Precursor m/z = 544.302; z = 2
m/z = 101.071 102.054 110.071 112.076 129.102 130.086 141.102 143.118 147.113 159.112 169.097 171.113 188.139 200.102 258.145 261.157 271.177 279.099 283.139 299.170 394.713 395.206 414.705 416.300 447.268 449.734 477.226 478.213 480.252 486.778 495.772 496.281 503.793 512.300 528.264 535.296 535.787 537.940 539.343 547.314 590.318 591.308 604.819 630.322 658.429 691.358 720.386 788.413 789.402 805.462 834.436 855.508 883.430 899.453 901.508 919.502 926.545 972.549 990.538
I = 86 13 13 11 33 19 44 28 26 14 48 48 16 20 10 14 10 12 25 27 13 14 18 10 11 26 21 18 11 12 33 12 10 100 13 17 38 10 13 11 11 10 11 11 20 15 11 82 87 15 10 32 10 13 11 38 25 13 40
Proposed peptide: PANM(+15.99)LERLK
Match confidence: high, 99%
Runners-up: none close
Modifications: oxidation on M4 | Calculated mass: 1086.5856 Da | Organism: Homo sapiens | Precursor neutral mass: 1086.589 Da | Residues whose order the peaks leave open: L5-E6
Fragment ions:
147.113	y1
416.300	y3
658.429	y5
805.462	y6
919.502	y7
990.538	y8
495.772	y8^2+
169.097	b2
283.139	b3
414.705	b7^2+
129.102	y1-H2O
130.086	y1-NH3
855.508	y7-CH4SO
926.545	y8-CH4SO
141.102	a2
512.300	precursor-CH4SO^2+
535.296	precursor-H2O^2+
535.787	precursor-NH3^2+
102.054	imm. E

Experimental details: Sample species: Homo sapiens. Proteins were digested with trypsin. Precursors were fragmented using HCD.